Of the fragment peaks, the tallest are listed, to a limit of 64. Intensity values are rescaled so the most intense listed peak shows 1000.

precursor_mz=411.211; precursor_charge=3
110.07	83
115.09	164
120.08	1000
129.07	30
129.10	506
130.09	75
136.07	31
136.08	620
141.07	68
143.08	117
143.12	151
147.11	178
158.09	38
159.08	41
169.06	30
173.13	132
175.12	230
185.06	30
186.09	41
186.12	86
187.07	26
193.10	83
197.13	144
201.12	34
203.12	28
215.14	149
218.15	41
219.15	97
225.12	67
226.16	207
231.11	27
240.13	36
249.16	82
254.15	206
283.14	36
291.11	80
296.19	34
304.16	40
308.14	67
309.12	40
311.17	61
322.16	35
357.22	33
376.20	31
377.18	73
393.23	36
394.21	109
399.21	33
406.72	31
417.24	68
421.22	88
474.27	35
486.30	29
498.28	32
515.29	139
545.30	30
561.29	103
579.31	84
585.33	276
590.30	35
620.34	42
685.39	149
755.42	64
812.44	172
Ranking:
1) AAGGYGGLSVHSR (99%)
Monoisotopic mass: 1230.6105 Da | Share of listed intensity explained: 23% | Backbone bonds with an ion: 6 of 12 | Source protein: L-ascorbate oxidase homolog (A0A3Q7FL37) | Position in protein: 134-146 | Organism: Solanum lycopersicum | Neutral mass: 1230.611 Da | Residues the ladder does not order: G3-Y5, G7-S9, H11-S12
Peak identities:
175.12,y1
399.21,y3
498.28,y4
755.42,y7
812.44,y8
406.72,y8^2
143.08,b2
158.09,y1-17
115.09,a2
186.09,int AGG
110.07,imm. H
136.08,imm. Y

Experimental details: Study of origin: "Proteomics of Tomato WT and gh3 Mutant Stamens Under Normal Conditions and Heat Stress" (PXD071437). The sample derives from Solanum lycopersicum. Recorded for this sample: strain: Micro-Tom; material: stamens from 10 mm floral buds. Digestion enzyme: trypsin. Data acquired on Q Exactive.